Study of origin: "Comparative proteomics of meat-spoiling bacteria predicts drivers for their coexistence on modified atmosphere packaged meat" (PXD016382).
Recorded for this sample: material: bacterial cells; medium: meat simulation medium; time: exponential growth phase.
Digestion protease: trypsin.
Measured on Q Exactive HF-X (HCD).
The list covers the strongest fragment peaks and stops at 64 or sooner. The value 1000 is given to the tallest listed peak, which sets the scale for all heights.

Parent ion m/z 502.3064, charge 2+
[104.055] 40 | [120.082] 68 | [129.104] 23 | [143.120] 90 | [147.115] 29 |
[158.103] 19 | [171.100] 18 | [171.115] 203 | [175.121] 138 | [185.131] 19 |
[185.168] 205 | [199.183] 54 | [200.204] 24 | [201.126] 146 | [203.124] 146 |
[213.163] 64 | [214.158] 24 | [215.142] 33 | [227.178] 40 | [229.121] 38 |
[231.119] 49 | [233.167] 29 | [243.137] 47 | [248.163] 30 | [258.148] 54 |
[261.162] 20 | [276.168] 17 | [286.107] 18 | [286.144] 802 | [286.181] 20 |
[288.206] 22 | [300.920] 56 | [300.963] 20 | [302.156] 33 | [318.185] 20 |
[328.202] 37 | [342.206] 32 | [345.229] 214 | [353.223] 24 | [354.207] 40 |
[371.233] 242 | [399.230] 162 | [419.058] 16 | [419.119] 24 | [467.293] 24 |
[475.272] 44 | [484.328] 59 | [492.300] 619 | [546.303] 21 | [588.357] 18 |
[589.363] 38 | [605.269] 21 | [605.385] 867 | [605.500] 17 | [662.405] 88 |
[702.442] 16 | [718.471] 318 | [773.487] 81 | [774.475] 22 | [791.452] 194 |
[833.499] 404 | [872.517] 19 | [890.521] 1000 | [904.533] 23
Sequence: VIEFINIR
Confidence: strong
Lower-ranked matches: nothing close
Mods: none | Molecular formula: C47H78N12O12 | Cleavages seen: 5 of 7 | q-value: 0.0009 | Observed mass: 1002.598 Da
What each peak is: 175.121 y1, 288.206 y2, 662.405 y5, 791.452 y6, 904.533 y7, 213.163 b2, 342.206 b3, 185.168 a2, 120.082 immonium F